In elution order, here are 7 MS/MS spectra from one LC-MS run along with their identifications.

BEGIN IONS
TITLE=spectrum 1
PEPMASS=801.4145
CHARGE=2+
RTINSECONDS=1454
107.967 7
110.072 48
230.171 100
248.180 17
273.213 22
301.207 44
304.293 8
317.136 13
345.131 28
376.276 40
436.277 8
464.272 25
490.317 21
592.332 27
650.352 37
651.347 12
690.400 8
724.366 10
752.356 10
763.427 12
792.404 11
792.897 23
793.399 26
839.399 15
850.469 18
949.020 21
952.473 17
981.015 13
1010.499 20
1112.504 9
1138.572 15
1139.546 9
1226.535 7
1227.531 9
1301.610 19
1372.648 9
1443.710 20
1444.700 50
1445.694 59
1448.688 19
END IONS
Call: [+229.1629]-AYQC[+57.0215]SIC[+57.0215]NK[+229.1629] 99%
PTMs: a TMT 6/10/11-plex tag on the N-terminus, carbamidomethylation on C4, carbamidomethylation on C7 and a TMT 6/10/11-plex tag on K9
Formula: C62[13C]8H114N16[15N]2O20S2
Bonds covered: 8 of 8
Order not shown by the fragments: none
Peaks accounted for: cleaved tag (230.171) | b1 (301.207) | y1 (376.276) | y3 (650.352) | b3 (592.332) | prec-NH3²⁺ M+1 (793.399) | b2 (464.272) | prec-NH3²⁺ (792.897) | a1 (273.213) | y2 (490.317) | y6 (1010.499) | y8 (1301.610) | y5 (850.469) | b6 (952.473) | y7 (1138.572) | b5 (839.399) | y4 (763.427) | prec-H2O²⁺ (792.404) | b4 (752.356) | a4 (724.366) | b8 M+1 (1227.531) | b7 (1112.504) | a2 (436.277) | b8 (1226.535)

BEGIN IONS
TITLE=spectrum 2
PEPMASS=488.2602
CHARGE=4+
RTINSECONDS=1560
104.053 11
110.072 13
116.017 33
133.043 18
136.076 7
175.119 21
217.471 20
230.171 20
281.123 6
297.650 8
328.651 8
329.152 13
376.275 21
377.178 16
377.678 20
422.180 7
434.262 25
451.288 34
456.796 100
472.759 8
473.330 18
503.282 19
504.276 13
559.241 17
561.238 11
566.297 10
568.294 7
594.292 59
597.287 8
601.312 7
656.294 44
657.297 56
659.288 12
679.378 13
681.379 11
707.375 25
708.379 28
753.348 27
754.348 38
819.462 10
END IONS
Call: [+229.1629]-AITHYEEQMNQK[+229.1629] 90%
PTMs: a TMT 6/10/11-plex tag on the N-terminus and a TMT 6/10/11-plex tag on K12
Formula: C79[13C]8H138N20[15N]2O26S
Bonds covered: 4 of 11
Order not shown by the fragments: A1-Y5, E7-Q8, M9-Q11
Peaks accounted for: y1 (376.275) | cleaved tag (230.171) | immonium H (110.072) | immonium M (104.053) | b6²⁺ (472.759) | y7²⁺ (568.294) | b8²⁺ (601.312) | immonium Y (136.076)
Another precursor seems to contribute: [+229.1629]-GFC[+57.0215]LPPHC[+57.0215]SR [z=3] - y1 (175.119) | y3 (422.180) | b2 (434.262) | y4 (559.241) | b3 (594.292) | y5 (656.294) | b4 (707.375) | y6 (753.348)

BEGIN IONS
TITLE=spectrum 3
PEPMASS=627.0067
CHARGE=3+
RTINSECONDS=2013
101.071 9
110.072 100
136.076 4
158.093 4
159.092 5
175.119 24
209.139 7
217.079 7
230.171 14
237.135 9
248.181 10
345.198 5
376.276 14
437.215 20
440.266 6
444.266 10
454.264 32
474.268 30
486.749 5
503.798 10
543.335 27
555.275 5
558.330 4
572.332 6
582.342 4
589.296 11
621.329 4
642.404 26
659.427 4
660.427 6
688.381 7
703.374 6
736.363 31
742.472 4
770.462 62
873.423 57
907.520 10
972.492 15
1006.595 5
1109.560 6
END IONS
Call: [+229.1629]-DVVVQHVHFDGLER 99%
PTMs: a TMT 6/10/11-plex tag on the N-terminus
Formula: C81[13C]4H132N23[15N]O24
Bonds covered: 11 of 13
Order not shown by the fragments: G11-E13
Peaks accounted for: immonium H (110.072) | b5 (770.462) | y7 (873.423) | b6²⁺ (454.264) | y6 (736.363) | y4 (474.268) | b3 (543.335) | b4 (642.404) | y1 (175.119) | y7²⁺ (437.215) | y8 (972.492) | cleaved tag (230.171) | y5 (589.296) | b2 (444.266) | b6 (907.520) | b7²⁺ (503.798) | int(HV) (237.135) | immonium Q (101.071) | int(HV-CO) (209.139) | b10²⁺ (703.374) | b8²⁺ (572.332) | y9 (1109.560) | y8²⁺ (486.749) | b7 (1006.595) | y9²⁺ (555.275) | b1 (345.198) | a5 (742.472) | y1-NH3 (158.093) | prec-NH3³⁺ (621.329)

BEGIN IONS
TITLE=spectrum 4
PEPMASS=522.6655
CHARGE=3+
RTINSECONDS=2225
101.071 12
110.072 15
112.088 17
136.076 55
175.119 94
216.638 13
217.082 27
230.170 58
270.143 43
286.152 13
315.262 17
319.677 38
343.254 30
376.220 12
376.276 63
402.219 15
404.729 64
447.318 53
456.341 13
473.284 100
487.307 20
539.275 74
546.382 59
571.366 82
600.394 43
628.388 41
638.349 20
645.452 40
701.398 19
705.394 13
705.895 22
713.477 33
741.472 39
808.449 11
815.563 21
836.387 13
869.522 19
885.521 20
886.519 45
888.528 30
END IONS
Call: [+229.1629]-GDHVIGIVVAK[+229.1629] 99%
PTMs: a TMT 6/10/11-plex tag on the N-terminus and a TMT 6/10/11-plex tag on K11
Formula: C66[13C]8H126N16[15N]2O18
Bonds covered: 9 of 10
Order not shown by the fragments: G1-D2
Peaks accounted for: b3 (539.275) | b6²⁺ (404.729) | y1 (376.276) | y3 (546.382) | cleaved tag (230.170) | y2 (447.318) | b3²⁺ (270.143) | y4 (645.452) | b4²⁺ (319.677) | y6 (815.563) | b4 (638.349) | immonium H (110.072) | b2 (402.219) | b5²⁺ (376.220) | b6 (808.449)

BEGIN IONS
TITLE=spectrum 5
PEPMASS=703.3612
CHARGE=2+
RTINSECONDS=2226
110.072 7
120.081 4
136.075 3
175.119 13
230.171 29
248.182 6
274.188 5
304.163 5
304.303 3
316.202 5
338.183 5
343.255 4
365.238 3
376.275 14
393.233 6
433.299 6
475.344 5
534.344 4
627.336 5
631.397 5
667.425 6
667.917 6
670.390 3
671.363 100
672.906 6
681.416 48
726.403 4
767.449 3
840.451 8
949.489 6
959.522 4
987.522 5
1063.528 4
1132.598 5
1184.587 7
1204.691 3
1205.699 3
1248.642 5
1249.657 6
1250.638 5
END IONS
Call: [+229.1629]-YYAVNFPM[+15.9949]R 90%
PTMs: a TMT 6/10/11-plex tag on the N-terminus and oxidation on M8
Formula: C63[13C]4H97N14[15N]O16S
Bonds covered: 6 of 8
Order not shown by the fragments: Y2-A3, P7-M8
Peaks accounted for: prec-CH4SO²⁺ (671.363) | cleaved tag (230.171) | y1 (175.119) | b5 (840.451) | b1 (393.233) | y8-CH4SO (949.489) | b6 (987.522) | b3 (627.336) | immonium F (120.081) | b4 (726.403) | a6 (959.522) | immonium Y (136.075) | a1 (365.238)

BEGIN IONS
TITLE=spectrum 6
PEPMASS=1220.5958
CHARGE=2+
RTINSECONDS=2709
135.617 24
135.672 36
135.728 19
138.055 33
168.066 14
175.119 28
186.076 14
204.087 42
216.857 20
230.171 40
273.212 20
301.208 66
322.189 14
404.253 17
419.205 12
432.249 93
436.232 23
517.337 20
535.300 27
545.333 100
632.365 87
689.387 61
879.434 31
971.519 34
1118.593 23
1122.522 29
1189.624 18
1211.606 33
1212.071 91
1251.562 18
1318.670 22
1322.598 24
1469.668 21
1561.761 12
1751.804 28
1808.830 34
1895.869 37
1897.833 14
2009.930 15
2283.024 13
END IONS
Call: [+229.1629]-AMLSGPGQFAENETNEVNFR 99%
PTMs: a TMT 6/10/11-plex tag on the N-terminus
Formula: C102[13C]4H163N28[15N]O35S
Bonds covered: 14 of 19
Order not shown by the fragments: P6-Q8, N12-E13, T14-E16
Peaks accounted for: b3 (545.333) | b2 (432.249) | prec-NH3²⁺ (1212.071) | b4 (632.365) | b1 (301.208) | b5 (689.387) | cleaved tag (230.171) | y17 (1895.869) | y16 (1808.830) | b8 (971.519) | y7 (879.434) | y9 (1122.522) | y15 (1751.804) | y1 (175.119) | y4 (535.300) | y11 (1322.598) | y3 (436.232) | b9 (1118.593) | b11 (1318.670) | y12 (1469.668) | a3 (517.337) | a1 (273.212) | b10 (1189.624) | y10 (1251.562) | a2 (404.253) | y2 (322.189) | y3-NH3 (419.205) | b13 (1561.761)

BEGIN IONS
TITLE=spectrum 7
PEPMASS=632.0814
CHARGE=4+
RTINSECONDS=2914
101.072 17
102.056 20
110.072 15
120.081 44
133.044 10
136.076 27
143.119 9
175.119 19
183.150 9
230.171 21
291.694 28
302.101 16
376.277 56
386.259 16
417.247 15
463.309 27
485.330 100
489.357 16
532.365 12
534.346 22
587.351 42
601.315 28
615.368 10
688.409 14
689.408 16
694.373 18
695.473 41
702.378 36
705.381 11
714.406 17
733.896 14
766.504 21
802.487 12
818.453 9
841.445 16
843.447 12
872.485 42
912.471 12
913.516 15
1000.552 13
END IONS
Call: [+229.1629]-NQELESVDEGLLQFC[+57.0215]ASK[+229.1629] 90%
PTMs: a TMT 6/10/11-plex tag on the N-terminus, carbamidomethylation on C15 and a TMT 6/10/11-plex tag on K18
Formula: C103[13C]8H179N25[15N]2O37S
Bonds covered: 8 of 17
Order not shown by the fragments: N1-E3, S6-Q13
Peaks accounted for: y1 (376.277) | immonium F (120.081) | b3 (601.315) | y2 (463.309) | y3 (534.346) | cleaved tag (230.171) | immonium E (102.056) | y4 (694.373) | b4 (714.406) | immonium Q (101.072) | int(DEG) (302.101) | y5 (841.445) | b6-H2O (912.471) | b5 (843.447) | immonium C(cam) (133.044)
Another precursor seems to contribute: [+229.1629]-GVVPLAGTDGETTTQGLDGLLER [z=4] - y1 (175.119) | b2 (386.259) | y3 (417.247) | b3 (485.330) | y5 (587.351) | y6 (702.378) | b6 (766.504) | y8 (872.485)

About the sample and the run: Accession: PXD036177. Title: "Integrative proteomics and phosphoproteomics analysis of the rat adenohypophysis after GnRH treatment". The sample analysed here came from Rattus norvegicus. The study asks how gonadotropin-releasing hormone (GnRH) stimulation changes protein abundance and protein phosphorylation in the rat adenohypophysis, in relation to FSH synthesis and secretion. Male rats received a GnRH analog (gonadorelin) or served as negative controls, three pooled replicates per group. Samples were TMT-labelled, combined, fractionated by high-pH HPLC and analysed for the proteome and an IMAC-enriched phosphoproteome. Recorded for this sample: material: adenohypophysis; multiplexed conditions: negative control and GnRH (gonadorelin) treated. Digestion was done with trypsin. MS/MS on Q Exactive HF, fragmentation by HCD.